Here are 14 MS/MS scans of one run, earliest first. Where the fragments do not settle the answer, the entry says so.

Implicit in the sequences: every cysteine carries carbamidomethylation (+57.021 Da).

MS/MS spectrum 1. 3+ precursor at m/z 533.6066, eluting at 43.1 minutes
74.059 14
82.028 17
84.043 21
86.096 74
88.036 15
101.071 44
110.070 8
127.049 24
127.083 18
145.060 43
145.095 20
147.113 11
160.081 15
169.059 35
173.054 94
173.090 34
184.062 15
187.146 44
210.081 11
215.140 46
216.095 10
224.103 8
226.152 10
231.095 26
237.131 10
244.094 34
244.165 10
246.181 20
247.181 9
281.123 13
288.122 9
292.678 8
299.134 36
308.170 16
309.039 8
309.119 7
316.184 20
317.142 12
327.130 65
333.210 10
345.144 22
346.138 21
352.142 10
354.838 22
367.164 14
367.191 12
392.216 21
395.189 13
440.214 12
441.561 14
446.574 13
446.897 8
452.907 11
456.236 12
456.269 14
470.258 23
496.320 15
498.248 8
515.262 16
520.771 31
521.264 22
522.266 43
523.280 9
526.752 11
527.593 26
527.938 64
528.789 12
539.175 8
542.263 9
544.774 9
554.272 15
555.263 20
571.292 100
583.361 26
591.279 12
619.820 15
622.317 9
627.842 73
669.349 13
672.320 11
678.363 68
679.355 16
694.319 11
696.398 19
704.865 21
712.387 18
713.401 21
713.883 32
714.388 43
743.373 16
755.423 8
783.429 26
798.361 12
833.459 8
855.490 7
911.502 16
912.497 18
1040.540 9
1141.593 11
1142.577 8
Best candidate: GDATLTEGAAESLHVK
Probability correct: 75%
Other possibilities: none
Annotated peaks: 74.059 y1 2+; 84.043 immonium E-H2O; 86.096 immonium L/I; 110.070 immonium H; 145.060 a2; 147.113 y1; 173.054 b2; 187.146 TL-CO internal; 215.140 TL internal; 216.095 a3; 244.094 b3; 246.181 y2; 327.130 b4-H2O; 345.144 b4; 392.216 y7 2+; 440.214 b5-H2O; 496.320 y4; 520.771 y10 2+; 527.593 precursor-H2O 3+; 527.938 precursor-NH3 3+; 571.292 y11 2+; 583.361 y5; 627.842 y12 2+; 669.349 y13-H2O 2+; 678.363 y13 2+; 704.865 y14-H2O 2+; 712.387 y6; 713.883 y14 2+; 714.388 y14 2+ iso1; 783.429 y7; 798.361 b9-H2O; 911.502 y9; 1040.540 y10; 1141.593 y11

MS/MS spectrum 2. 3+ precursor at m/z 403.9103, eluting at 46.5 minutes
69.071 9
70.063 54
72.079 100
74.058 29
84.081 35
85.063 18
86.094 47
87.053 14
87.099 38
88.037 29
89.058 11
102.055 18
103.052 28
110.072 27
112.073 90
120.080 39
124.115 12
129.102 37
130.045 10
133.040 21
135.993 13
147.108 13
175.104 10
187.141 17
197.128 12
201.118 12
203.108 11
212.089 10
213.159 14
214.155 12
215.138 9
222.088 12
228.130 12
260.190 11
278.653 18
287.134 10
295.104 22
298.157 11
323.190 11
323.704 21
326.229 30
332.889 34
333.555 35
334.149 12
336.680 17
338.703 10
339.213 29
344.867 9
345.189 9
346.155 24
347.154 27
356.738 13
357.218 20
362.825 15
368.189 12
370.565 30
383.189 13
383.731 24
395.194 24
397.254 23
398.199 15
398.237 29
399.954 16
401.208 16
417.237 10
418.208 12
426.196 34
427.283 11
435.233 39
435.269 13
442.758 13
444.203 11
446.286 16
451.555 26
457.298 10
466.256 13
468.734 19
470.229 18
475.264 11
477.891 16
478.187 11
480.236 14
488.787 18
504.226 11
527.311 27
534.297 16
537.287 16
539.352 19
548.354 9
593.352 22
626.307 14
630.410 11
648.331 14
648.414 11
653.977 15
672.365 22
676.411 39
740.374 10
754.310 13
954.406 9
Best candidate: no reliable match

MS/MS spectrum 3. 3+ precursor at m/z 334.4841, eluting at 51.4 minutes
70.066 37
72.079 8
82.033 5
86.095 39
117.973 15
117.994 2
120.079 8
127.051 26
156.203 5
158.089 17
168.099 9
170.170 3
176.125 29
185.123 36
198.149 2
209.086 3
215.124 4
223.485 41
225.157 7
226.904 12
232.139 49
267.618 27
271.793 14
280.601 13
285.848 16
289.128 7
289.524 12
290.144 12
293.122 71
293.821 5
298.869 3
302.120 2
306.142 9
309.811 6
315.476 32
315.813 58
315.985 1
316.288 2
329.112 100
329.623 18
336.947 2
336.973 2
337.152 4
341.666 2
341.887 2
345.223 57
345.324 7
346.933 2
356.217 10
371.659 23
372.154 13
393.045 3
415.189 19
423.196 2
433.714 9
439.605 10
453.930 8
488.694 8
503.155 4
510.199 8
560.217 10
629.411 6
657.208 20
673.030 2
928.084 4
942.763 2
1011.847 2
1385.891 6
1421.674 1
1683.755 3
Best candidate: GDFAIDIGR with a calcium ion in place of two protons (+37.947 Da); the site is not settled
Probability correct: 90%
Other possibilities: none
Source protein: Nucleoside diphosphate kinase (L484_001634, W9SL33)
Annotated peaks: 86.095 immonium L/I; 120.079 immonium F; 158.089 y1-NH3; 232.139 y2; 306.142 y5 2+; 315.476 y8 3+; 341.666 y6 2+; 345.223 y3; 415.189 y7 2+; 657.208 b6

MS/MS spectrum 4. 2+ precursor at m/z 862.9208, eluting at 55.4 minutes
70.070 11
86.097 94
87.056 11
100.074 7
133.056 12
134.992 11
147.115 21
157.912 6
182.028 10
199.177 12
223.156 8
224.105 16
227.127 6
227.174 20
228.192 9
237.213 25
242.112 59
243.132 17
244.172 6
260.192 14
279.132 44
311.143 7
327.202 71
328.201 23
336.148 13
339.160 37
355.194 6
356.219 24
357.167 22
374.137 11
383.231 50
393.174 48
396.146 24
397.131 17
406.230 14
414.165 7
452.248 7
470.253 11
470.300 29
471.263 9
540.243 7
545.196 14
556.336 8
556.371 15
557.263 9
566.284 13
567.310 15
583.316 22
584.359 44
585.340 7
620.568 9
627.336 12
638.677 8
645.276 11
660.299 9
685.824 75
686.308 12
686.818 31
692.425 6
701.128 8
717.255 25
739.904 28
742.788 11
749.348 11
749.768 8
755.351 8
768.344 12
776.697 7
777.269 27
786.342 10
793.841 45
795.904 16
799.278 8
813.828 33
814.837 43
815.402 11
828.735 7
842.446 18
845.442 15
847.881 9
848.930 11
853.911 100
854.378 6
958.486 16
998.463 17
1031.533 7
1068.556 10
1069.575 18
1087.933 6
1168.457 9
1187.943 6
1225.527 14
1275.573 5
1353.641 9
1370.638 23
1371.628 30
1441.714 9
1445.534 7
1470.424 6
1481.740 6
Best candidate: (fo)-VNLPNSDMVGHTGDIK
Probability correct: 85%
Other possibilities: none
Chemical formula: C72H117N21O26S
Explained intensity: 31%
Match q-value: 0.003
Source protein: 2,3-bisphosphoglycerate-independent phosphoglycerate mutase (L484_022764, W9SCE4)
Residues the ladder does not order: V1-N2, S6-D7, M8-V9, G10-D14
Annotated peaks: 86.097 immonium L/I; 87.056 immonium N; 100.074 a1; 147.115 y1; 224.105 b2-H2O; 242.112 b2; 260.192 y2; 327.202 a3; 355.194 b3; 452.248 b4; 545.196 PNSDM internal; 566.284 b5; 685.824 y13 2+; 768.344 b7; 853.911 precursor-H2O 2+; 998.463 b9; 1275.573 b12-H2O; 1370.638 y13

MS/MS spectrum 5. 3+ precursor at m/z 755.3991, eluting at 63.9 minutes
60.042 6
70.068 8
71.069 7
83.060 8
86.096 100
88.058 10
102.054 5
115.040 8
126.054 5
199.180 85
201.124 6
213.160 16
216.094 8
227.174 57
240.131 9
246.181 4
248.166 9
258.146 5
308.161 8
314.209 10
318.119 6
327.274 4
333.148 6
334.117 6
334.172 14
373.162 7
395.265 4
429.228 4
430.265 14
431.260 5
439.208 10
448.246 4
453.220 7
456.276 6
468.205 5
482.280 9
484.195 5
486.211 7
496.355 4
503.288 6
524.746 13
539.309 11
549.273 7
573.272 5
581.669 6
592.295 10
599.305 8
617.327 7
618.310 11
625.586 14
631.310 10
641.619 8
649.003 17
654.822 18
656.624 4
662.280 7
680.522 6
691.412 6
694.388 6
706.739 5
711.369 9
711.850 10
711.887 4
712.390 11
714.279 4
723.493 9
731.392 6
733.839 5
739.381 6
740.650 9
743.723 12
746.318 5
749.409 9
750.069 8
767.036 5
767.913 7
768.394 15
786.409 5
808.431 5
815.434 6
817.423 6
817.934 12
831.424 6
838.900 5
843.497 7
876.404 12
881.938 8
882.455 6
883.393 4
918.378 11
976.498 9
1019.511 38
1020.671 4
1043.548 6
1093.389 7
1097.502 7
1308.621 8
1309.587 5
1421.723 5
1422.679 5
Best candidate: LISTSEVILPNS(fo)ENTVGGHLR
Probability correct: 25%
Other possibilities: LISTSEVILPNSENT(fo)VGGHLR (10%)
These differ only in where the modification sits.
Annotated peaks for the first candidate: 70.068 immonium P; 86.096 immonium L/I; 199.180 a2; 201.124 IS internal; 213.160 VI internal; 227.174 b2; 258.146 TVG internal; 314.209 b3; 482.280 y4; 539.309 y5; 549.273 y10 2+; 654.822 y12 2+; 711.369 y13 2+; 712.390 b7-H2O; 749.409 precursor-H2O 3+; 767.913 y14 2+; 808.431 y15-H2O 2+; 817.423 y15 2+; 843.497 b8; 1019.511 y19 2+; 1308.621 y12; 1421.723 y13

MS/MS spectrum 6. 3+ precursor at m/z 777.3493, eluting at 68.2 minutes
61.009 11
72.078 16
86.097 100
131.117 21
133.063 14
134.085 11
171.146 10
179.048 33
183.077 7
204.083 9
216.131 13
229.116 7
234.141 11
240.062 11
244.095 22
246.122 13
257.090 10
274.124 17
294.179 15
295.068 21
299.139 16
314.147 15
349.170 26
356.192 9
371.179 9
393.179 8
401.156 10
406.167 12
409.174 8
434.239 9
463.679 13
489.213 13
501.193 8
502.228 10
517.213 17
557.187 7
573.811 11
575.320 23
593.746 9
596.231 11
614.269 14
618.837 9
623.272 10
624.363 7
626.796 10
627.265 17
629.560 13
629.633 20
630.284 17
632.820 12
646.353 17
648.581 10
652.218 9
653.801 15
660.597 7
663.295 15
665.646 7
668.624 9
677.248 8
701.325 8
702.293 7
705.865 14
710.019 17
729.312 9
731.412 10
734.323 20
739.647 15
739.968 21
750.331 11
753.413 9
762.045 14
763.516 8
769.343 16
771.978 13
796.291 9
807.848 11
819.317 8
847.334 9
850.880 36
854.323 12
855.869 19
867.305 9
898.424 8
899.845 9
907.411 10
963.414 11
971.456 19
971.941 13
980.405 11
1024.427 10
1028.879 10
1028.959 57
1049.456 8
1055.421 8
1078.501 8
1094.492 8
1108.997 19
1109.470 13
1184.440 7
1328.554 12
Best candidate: unassigned

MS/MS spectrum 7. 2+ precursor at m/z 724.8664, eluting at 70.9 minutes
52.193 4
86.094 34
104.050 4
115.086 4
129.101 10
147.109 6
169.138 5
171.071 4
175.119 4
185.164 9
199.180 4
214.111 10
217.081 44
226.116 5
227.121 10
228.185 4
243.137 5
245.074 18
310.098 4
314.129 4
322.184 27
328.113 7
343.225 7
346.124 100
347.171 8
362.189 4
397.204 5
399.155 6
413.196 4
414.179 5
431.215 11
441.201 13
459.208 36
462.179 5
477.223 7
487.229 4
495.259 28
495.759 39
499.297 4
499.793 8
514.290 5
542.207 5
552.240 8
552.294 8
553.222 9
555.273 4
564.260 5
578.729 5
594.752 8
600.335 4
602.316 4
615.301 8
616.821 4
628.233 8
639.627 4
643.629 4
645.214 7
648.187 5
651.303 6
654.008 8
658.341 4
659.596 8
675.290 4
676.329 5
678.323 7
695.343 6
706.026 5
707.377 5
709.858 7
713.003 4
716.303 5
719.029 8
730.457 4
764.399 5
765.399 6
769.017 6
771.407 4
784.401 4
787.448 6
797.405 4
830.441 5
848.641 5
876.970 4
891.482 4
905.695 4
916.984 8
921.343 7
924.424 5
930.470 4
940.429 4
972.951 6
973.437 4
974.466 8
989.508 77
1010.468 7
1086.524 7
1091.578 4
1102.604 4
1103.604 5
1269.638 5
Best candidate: TDEIPQIVN(deam)DFR with an M+1 precursor
Probability correct: 90%
Other possibilities: none
Chemical formula: C63H98N16O23
Explained intensity: 50%
Residues the ladder does not order: T1-D2, P5-Q6, N9-D10
Annotated peaks: 86.094 immonium L/I; 175.119 y1; 217.081 b2; 226.116 PQ internal; 322.184 y2; 328.113 b3-H2O; 346.124 b3; 431.215 a4; 441.201 b4-H2O; 459.208 b4; 495.259 y8 2+; 495.759 y8 2+ iso1; 552.240 y4; 651.303 y5; 764.399 y6; 765.399 y6 iso1; 797.405 b7; 989.508 y8; 1102.604 y9; 1103.604 y9 iso1

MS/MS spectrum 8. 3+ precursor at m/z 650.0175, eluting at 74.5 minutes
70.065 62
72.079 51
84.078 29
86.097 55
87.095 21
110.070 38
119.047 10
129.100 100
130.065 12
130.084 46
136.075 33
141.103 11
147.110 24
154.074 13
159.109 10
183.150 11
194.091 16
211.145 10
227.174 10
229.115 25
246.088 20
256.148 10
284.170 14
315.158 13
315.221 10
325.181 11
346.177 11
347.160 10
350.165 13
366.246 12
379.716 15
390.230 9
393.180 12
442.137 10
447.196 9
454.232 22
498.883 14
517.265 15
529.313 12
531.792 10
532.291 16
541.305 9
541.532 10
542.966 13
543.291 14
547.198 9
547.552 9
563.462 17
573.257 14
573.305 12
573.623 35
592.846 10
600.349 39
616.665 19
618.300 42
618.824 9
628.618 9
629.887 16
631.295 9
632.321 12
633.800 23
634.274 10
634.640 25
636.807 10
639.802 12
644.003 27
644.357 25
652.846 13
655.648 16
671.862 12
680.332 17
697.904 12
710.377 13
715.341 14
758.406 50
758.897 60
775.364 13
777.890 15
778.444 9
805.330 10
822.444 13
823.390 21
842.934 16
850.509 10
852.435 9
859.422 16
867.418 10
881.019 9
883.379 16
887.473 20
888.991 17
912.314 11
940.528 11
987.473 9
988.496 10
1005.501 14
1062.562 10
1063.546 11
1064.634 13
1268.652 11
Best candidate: (fo)-YLKPNLEPDHIAPWVK
Probability correct: 85%
Other possibilities: none
Chemical formula: C93H138N22O24
Explained intensity: 36%
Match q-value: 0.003
Source protein: Protein disulfide-isomerase (L484_013361, W9R743)
Residues the ladder does not order: Y1-L2, P4-N5, L6-E7, P8-D9, W14-V15
Annotated peaks: 70.065 immonium P; 72.079 immonium V; 86.097 immonium L/I; 110.070 immonium H; 130.084 y1-NH3; 136.075 immonium Y; 147.110 y1; 454.232 PNLE internal; 529.313 y4; 531.792 y9 2+; 600.349 y5; 618.300 b10 2+; 644.003 precursor-H2O 3+; 652.846 y11 2+; 710.377 b12 2+; 758.406 y13 2+; 758.897 b13 2+; 822.444 y14 2+; 842.934 b14-H2O 2+; 850.509 y7; 1062.562 y9

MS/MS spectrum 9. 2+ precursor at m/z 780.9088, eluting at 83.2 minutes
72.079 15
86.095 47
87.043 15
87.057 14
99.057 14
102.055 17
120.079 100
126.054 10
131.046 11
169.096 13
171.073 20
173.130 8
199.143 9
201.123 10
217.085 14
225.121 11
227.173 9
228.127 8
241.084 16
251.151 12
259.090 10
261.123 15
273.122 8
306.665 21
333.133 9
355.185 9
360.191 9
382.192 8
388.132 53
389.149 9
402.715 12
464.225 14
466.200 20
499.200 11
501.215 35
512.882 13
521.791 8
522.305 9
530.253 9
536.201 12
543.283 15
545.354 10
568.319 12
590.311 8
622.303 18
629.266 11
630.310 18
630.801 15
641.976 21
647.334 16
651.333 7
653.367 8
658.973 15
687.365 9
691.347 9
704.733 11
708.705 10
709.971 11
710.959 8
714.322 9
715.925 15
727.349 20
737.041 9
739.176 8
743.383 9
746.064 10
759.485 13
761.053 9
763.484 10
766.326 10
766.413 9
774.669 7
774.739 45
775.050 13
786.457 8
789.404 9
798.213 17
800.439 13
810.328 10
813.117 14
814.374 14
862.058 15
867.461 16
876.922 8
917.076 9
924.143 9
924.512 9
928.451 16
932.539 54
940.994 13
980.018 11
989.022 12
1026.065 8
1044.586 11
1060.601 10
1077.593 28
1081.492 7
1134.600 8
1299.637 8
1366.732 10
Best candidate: (fo)-TEELQPYVLDVVK
Probability correct: 30%
Other possibilities: none
Annotated peaks: 72.079 immonium V; 86.095 immonium L/I; 102.055 a1; 241.084 b2-H2O; 259.090 b2; 388.132 b3; 501.215 b4; 521.791 y9-H2O 2+; 932.539 y8; 1060.601 y9

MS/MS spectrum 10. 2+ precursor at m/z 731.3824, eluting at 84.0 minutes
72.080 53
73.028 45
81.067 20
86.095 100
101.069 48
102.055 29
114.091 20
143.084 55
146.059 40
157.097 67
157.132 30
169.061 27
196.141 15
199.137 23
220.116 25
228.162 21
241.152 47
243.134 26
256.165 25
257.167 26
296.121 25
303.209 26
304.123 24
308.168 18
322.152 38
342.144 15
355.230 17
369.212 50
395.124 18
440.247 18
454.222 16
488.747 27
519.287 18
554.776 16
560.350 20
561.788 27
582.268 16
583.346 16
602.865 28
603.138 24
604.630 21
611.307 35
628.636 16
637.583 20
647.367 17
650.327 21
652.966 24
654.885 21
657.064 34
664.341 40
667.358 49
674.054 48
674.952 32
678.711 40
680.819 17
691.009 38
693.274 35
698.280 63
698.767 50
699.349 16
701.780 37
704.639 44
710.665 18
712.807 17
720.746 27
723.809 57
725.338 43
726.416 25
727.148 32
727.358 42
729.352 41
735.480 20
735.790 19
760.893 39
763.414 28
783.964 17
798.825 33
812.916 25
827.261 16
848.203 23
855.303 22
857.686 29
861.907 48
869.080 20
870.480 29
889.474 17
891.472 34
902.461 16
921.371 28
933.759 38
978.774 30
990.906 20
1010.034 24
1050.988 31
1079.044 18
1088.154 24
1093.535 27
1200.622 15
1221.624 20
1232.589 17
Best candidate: (fo)-VLQAMQLMTDKR
Probability correct: 65%
Other possibilities: none
Annotated peaks: 72.080 immonium V; 86.095 immonium L/I; 241.152 b2; 303.209 y2; 369.212 b3; 440.247 b4; 519.287 y4; 611.307 y10 2+; 650.327 y5; 699.349 b6; 763.414 y6; 891.472 y7; 1093.535 y9; 1221.624 y10

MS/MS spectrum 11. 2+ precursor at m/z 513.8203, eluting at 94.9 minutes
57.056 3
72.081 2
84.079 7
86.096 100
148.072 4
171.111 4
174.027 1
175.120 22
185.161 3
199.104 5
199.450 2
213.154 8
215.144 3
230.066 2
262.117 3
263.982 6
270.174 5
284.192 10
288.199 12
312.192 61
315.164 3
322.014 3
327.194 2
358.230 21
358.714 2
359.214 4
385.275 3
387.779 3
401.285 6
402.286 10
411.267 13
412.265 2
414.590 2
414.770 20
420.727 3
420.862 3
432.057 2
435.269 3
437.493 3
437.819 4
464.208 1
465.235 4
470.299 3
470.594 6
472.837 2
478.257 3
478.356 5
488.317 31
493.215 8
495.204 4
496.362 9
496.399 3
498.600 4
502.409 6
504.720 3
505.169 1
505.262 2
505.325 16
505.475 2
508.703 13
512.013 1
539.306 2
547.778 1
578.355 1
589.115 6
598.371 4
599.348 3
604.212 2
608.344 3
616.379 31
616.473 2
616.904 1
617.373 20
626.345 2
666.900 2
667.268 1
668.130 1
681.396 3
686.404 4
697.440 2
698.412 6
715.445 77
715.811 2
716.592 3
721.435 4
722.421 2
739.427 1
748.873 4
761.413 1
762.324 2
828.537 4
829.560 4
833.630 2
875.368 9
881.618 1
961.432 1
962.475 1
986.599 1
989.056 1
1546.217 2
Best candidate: (fo)-GLIVQSLLR
Probability correct: 90%
Other possibilities: none
Chemical formula: C46H83N13O13
Explained intensity: 61%
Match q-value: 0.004
Source protein: V-type proton ATPase subunit E (L484_012086, W9RQ18)
Residues the ladder does not order: G1-L2
Annotated peaks: 72.081 immonium V; 86.096 immonium L/I; 171.111 a2; 175.120 y1; 284.192 a3; 288.199 y2; 312.192 b3; 358.230 y6 2+; 401.285 y3; 411.267 b4; 414.770 y7 2+; 488.317 y4; 598.371 y5-H2O; 599.348 y5-NH3; 608.344 b6-H2O; 616.379 y5; 626.345 b6; 697.440 y6-H2O; 698.412 y6-NH3; 715.445 y6; 721.435 b7-H2O; 722.421 b7-NH3; 739.427 b7; 828.537 y7

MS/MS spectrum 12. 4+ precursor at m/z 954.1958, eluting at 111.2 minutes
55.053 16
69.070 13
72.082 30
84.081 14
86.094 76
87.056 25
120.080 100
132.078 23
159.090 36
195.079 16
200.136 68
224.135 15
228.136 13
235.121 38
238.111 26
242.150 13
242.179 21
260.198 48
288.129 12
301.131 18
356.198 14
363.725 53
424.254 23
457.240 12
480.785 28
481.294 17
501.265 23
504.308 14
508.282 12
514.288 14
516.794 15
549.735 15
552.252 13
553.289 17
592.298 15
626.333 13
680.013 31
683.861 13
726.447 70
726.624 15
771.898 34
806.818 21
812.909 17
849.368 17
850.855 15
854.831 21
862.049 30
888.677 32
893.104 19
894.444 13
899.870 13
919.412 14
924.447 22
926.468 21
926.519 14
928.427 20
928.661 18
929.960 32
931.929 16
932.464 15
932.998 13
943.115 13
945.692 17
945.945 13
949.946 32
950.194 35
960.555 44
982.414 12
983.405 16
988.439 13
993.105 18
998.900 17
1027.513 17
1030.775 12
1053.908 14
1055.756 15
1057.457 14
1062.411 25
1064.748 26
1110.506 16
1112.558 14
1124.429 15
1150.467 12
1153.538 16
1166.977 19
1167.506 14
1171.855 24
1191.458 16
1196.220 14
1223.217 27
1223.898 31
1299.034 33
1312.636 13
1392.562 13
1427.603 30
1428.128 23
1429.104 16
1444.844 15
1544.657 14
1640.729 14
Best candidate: NIQTCLEEAFSPYGISDWNSVFWAPHPGGAAIIK + a calcium ion in place of two protons (+37.947 Da) (site open)
Probability correct: 40%
Other possibilities: none
Annotated peaks: 72.082 immonium V; 84.081 immonium K-NH3; 86.094 immonium L/I; 87.056 a1; 120.080 immonium F; 159.090 immonium W; 200.136 a2; 228.136 b2; 260.198 y2; 356.198 b3; 363.725 y8 2+; 457.240 b4; 480.785 y10 2+; 726.447 y8; 949.946 precursor-NH3 4+; 950.194 precursor-NH3 4+ iso1; 960.555 y10; 988.439 b8; 1153.538 y31 3+; 1196.220 y32 3+; 1544.657 b26 2+

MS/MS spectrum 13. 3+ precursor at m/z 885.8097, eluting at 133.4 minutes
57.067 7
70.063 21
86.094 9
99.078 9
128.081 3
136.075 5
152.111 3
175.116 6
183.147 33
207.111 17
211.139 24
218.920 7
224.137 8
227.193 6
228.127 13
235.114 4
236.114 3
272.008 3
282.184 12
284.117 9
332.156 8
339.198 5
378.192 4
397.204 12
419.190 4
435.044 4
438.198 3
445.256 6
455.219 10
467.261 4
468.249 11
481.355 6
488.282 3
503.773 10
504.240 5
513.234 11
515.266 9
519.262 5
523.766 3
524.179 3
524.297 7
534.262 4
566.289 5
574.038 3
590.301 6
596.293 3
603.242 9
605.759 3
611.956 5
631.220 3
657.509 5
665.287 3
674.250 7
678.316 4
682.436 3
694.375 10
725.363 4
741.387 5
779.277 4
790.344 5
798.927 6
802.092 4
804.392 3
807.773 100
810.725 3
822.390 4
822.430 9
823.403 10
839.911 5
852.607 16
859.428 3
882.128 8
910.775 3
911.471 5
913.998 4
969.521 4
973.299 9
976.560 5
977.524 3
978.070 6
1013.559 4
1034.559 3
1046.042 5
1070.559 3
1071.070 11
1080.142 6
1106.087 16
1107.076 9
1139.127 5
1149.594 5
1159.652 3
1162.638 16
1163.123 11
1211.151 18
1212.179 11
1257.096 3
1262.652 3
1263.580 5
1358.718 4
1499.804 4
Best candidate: unknown

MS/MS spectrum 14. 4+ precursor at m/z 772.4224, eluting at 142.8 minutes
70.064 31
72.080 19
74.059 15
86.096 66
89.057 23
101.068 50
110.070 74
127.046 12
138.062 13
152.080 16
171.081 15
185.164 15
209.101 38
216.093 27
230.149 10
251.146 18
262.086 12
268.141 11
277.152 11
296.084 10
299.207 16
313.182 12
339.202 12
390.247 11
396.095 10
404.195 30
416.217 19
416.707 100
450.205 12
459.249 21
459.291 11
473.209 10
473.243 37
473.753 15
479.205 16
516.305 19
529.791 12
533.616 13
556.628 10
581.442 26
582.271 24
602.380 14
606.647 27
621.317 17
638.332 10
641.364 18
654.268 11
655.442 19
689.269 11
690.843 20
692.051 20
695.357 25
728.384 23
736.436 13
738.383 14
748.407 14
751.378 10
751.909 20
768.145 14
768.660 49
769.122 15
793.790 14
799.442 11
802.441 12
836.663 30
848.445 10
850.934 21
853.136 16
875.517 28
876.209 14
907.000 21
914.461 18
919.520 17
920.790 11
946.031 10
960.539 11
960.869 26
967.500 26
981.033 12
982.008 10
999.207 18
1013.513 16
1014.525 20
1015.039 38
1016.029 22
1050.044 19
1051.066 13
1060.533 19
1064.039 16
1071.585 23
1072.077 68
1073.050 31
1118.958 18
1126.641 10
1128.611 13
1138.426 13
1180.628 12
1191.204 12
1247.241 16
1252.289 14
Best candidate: none found

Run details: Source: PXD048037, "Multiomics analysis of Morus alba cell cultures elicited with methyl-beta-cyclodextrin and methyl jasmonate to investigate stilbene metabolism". Organism of origin: Morus alba. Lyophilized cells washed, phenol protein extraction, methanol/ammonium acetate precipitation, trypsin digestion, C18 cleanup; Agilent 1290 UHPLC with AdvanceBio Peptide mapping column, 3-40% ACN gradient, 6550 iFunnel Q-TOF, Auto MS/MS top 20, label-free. Sample conditions: material: suspension culture cells; extract: total protein, phenol extraction, tryptic digest; time: 24 h. For digestion, trypsin was used. Instrument and fragmentation method: 6550 iFunnel Q-TOF LC/MS, CID.